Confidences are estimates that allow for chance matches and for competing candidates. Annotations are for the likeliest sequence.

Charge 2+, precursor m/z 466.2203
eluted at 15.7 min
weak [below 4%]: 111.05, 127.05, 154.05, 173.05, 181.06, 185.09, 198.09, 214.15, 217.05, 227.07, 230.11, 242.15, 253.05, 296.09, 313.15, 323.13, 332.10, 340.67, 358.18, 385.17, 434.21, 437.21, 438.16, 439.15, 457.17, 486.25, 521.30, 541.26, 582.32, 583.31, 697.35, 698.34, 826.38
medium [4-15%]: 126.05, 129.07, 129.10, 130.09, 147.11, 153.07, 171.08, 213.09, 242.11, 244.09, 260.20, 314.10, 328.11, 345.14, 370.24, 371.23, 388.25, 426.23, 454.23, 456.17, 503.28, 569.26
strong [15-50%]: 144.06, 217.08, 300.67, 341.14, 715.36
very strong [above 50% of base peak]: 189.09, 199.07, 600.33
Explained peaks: y1 at 147.11, y2 at 260.20, y3 at 388.25, y4 at 503.28, y5 at 600.33, y5 2+ at 300.67, y6 at 715.36, y6 2+ at 358.18, b2 at 217.08, b3 at 332.10, y1-H2O at 129.10, y1-NH3 at 130.09, y3-H2O at 370.24, y3-NH3 at 371.23, y4-NH3 at 486.25, y5-H2O at 582.32, y6-H2O at 697.35, y6-NH3 at 698.34, b2-H2O at 199.07, b3-H2O at 314.10, a2 at 189.09, internal-DP-CO at 185.09, internal-DP at 213.09, internal-QI-CO at 214.15, internal-QI at 242.15, internal-DQ at 244.09, internal-DPD at 328.11, internal-PDQ at 341.14, internal-PDQI at 454.23, internal-DPDQ at 456.17
Matches:
1) DTDPDQIK (confidence 99%)
Modified residues: none
Formula: C38H62N10O17
Monoisotopic mass: 930.4294 Da
Observed mass: 930.426 Da
Residues whose order the peaks leave open: D1-T2

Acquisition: Protein digestion was performed with trypsin. Acquisition details: instrument Orbitrap Exploris 480, fragmentation HCD.